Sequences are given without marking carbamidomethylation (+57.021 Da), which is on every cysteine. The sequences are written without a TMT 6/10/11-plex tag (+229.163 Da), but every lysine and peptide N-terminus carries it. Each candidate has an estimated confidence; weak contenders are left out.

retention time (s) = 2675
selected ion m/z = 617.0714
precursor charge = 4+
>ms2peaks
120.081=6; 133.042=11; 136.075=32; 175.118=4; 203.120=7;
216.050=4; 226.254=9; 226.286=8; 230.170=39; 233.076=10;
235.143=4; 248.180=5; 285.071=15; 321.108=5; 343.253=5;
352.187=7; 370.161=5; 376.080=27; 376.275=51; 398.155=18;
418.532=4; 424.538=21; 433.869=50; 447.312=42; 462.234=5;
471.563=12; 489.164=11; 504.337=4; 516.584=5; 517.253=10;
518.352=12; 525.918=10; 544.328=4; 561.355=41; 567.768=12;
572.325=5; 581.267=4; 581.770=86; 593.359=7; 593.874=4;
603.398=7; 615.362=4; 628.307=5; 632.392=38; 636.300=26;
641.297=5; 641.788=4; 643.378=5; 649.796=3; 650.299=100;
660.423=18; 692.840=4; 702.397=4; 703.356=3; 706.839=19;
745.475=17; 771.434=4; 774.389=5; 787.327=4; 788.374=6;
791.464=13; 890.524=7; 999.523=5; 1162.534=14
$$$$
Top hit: DRSDCLGEHLYVMVNAK
Conf.: 99%
Alternatives: n/a
Chemical formula: C100[13C]8H175N27[15N]2O32S2
Calculated monoisotopic mass: 2464.2608 Da
Precursor mass error: -1.8 ppm
Share of listed intensity explained: 61%
Bonds covered: 11 of 16
Protein: Methylosome subunit pICln (CLNS1A, P54105)
Protein positions: 69-85
Species: Homo sapiens
Order not shown by the fragments: D1-D4, C5-G7
Identified fragments:
- 650.30: b9^2
- 581.77: b8^2
- 376.28: y1
- 433.87: b9^3
- 447.31: y2
- 561.36: y3
- 230.17: tag ion
- 136.08: imm Y
- 706.84: b10^2
- 660.42: y4
- 1162.53: b8
- 791.46: y5
- 471.56: b10^3
- 133.04: imm C(cam)
- 525.92: b11^3
- 517.25: b7^2
- 890.52: y6
- 788.37: b11^2
- 641.30: b9-18^2
- 641.79: b9-17^2
- 544.33: y3-17
- 703.36: b4

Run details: The sample was obtained from Homo sapiens. Recorded for this sample: strain: SaOS-2; material: osteosarcoma cells; tmt mix: MST4 overexpression and empty vector control, three replicates each. Proteins were subjected to digestion with trypsin. Data were collected with HCD fragmentation on Orbitrap Fusion.